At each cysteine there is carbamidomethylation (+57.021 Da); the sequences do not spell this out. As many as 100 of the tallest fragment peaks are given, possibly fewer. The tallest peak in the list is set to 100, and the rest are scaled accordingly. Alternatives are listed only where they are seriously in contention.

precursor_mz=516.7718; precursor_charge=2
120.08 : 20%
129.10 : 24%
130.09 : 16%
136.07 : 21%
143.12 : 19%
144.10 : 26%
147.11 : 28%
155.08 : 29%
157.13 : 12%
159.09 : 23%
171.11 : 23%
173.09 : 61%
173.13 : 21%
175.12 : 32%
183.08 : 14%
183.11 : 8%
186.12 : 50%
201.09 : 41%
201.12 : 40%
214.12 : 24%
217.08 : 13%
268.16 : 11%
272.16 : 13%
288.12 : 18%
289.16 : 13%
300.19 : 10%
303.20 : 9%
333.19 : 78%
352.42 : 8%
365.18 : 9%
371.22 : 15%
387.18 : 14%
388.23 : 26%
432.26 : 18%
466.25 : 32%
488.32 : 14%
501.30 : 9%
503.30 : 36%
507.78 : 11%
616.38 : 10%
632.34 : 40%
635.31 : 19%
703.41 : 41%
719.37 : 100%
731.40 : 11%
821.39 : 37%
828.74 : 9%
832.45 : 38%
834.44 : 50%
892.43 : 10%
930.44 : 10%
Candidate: EALSEAVWK, very high
Modifications: none; Monoisotopic mass: 1031.5288 Da; Precursor error: +0.3 ppm; Explained intensity: 45%; Bonds covered: 7 of 8; Protein match: Aldehyde dehydrogenase (alh-4, A0A486WWU7); Residues: 41-49; Precursor neutral mass: 1031.529 Da
Fragment annotation:
147.11: y1 +K
333.19: y2 +W
432.26: y3 +V
503.30: y4 +A
632.34: y5 +E
719.37: y6 +S
832.45: y7 +L
201.09: b2 +EA
129.10: y1-H2O
130.09: y1-NH3
183.08: b2-H2O
173.09: a2
272.16: internal ALS
288.12: internal SEA
387.18: internal SEAV
159.09: immonium W

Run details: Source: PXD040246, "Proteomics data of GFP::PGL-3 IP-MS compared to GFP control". The material is from Caenorhabditis elegans. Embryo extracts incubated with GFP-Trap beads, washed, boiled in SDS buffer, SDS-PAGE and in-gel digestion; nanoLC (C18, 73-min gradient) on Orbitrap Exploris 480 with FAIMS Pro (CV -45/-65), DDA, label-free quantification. Conditions of this sample: material: embryos; treatment: heat stress (26 °C); extract: GFP-Trap immunoprecipitation. The protein sample was treated with trypsin for digestion. The spectra come from Orbitrap Exploris 480, and fragmentation was by HCD.